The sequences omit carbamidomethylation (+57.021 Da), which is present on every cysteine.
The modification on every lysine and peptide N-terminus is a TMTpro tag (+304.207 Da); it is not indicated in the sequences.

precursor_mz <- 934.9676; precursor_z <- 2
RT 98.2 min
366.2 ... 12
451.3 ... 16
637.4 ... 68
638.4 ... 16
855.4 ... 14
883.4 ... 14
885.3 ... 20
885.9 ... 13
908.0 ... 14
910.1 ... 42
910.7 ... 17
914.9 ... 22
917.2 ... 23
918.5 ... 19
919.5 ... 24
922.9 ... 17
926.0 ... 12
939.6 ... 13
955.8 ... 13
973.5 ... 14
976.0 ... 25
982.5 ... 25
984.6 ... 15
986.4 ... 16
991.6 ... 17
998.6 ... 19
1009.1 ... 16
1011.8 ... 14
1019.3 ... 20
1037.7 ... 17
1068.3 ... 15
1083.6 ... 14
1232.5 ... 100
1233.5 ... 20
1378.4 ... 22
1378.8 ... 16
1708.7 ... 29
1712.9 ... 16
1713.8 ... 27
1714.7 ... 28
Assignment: WSNYMMDWK (confidence 0.99)
Mods: only the fixed ones
Formula: C74[13C]14H127N15[15N]4O21S2
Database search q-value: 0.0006
Precursor neutral mass: 1867.921 Da
Residues the ladder does not order: S2-Y4, M6-D7
Matched peaks:
1232.5 b7
637.4 y2
1233.5 b7 M+1
451.3 y1
638.4 y2 M+1
986.4 b5
1378.8 y8
883.4 y4
855.4 b4
926.0 p-H2O^2+

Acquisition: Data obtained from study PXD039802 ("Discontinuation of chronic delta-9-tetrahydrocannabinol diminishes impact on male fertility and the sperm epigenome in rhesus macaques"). The sample material stems from Macaca mulatta. Seminal fluid proteins digested on S-Trap micro with trypsin, labelled with TMTpro 18-plex in two plexes with pooled references; 2D reversed-phase fractionation (20 fractions), 140-min LC, Orbitrap Fusion SPS-MS3. The sample: run type: fraction series; material: seminal fluid; mixed conditions: pre-THC, moderate THC, heavy THC and post-discontinuation samples plus pooled reference. The digest was prepared with trypsin. Run on Orbitrap Fusion. Fragment tolerance: 0.5 m/z.